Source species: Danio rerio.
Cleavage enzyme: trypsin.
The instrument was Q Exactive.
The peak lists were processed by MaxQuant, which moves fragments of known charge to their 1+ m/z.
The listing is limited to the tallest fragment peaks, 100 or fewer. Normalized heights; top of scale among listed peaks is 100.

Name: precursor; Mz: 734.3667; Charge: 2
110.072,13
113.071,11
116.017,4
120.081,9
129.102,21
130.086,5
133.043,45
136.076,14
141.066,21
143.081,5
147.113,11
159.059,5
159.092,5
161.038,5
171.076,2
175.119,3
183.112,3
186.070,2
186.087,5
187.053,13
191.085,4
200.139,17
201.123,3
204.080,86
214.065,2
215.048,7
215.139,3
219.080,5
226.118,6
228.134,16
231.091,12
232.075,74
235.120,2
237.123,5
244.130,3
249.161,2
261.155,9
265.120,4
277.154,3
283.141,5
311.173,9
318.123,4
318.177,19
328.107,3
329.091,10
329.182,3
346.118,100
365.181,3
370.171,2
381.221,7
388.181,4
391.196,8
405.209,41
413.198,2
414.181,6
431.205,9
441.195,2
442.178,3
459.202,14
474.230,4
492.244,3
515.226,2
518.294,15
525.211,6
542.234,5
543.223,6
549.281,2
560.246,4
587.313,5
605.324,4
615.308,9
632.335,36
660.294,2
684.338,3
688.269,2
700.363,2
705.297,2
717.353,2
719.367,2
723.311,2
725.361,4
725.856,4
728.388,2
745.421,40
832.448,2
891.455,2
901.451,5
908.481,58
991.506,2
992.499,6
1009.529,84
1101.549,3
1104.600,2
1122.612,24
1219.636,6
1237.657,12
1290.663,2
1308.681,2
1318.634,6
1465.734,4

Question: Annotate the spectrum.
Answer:
147.113  y1
261.155  y2
318.177  y3
405.209  y4
518.294  y5
632.335  y6
745.421  y7
908.481  y8
1009.529  y9
1122.612  y10
232.075  b2
346.118  b3
459.202  b4
560.246  b5
723.311  b6
129.102  y1-H2O
130.086  y1-NH3
244.130  y2-NH3
388.181  y4-NH3
615.308  y6-NH3
728.388  y7-NH3
891.455  y8-NH3
992.499  y9-NH3
1104.600  y10-H2O
1219.636  y11-NH3
1290.663  y12-NH3
214.065  b2-H2O
328.107  b3-H2O
329.091  b3-NH3
441.195  b4-H2O
442.178  b4-NH3
542.234  b5-H2O
543.223  b5-NH3
705.297  b6-H2O
133.043  a1
204.080  a2
318.123  a3
431.205  a4
725.361  precursor-H2O++
725.856  precursor-NH3++
183.112  internal LS-H2O
186.087  internal AN
200.139  internal NL-CO
201.123  internal LS
215.139  internal LT
228.134  internal NL
237.123  internal TY-CO
249.161  internal YL-CO
265.120  internal TY
277.154  internal YL
311.173  internal NLT-H2O
329.182  internal NLT
391.196  internal YLN
492.244  internal NLTY
136.076  Imm-Y

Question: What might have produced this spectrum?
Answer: C(cam)ANLTYLNLSGNK (99%)

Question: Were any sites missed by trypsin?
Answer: Zero.